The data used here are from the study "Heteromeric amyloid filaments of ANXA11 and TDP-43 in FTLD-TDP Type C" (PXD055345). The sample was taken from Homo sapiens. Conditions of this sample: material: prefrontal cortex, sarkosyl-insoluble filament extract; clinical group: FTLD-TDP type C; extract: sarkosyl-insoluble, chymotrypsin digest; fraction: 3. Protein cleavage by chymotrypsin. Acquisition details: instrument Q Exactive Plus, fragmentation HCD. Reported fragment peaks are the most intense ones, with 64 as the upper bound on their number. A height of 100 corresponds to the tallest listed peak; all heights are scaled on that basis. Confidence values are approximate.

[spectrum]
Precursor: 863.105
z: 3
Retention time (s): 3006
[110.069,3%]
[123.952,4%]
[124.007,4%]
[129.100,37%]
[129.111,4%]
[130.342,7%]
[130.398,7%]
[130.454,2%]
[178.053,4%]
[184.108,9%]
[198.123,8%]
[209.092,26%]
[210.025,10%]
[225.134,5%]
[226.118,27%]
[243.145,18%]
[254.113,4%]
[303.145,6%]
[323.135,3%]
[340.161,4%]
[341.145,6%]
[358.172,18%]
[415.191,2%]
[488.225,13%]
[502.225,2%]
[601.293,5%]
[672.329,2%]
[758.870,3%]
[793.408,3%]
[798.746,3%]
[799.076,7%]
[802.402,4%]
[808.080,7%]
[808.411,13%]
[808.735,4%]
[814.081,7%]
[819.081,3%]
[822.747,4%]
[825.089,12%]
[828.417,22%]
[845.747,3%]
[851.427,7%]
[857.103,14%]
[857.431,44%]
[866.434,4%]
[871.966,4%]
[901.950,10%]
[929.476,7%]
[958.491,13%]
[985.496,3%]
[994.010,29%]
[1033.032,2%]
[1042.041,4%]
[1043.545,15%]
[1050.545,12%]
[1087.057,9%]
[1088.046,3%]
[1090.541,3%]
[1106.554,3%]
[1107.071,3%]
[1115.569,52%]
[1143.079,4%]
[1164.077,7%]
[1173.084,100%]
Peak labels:
mz,ion
303.145,y_2 +HF
488.225,y_4 +GQ
758.870,y_12^2+
866.434,y_14^2+ +SK
901.950,y_15^2+ +A
958.491,y_16^2+ +I
994.010,y_17^2+ +A
1043.545,y_18^2+ +V
1087.057,y_19^2+ +S
1115.569,y_20^2+ +G
1173.084,y_21^2+ +D
825.089,y_22^3+ +K
243.145,b_2 +NK
358.172,b_3 +D
415.191,b_4 +G
502.225,b_5 +S
601.293,b_6 +V
672.329,b_7 +A
1050.545,b_19^2+
1143.079,b_21^2+ +GQ
985.496,y_17-NH3^2+
1164.077,y_21-H2O^2+
225.134,b_2-H2O
226.118,b_2-NH3
340.161,b_3-H2O
341.145,b_3-NH3
857.103,p-H2O^3+
857.431,p-NH3^3+
110.069,Imm-H
Putative peptide: NKDGSVAIASKPREVREFN[Deamidated]GQHF
Match confidence: 0.90
Elemental formula: C112H175N35O36; Calculated monoisotopic mass: 2586.2939 Da; Share of listed intensity explained: 64%; Source protein: Succinyl-CoA:3-ketoacid coenzyme A transferase 1, mitochondrial (OXCT1, P55809); Position in protein: 175-197; Observed mass: 2586.293 Da; Residues the ladder does not order: S10-K11, P12-N19, G20-Q21, H22-F23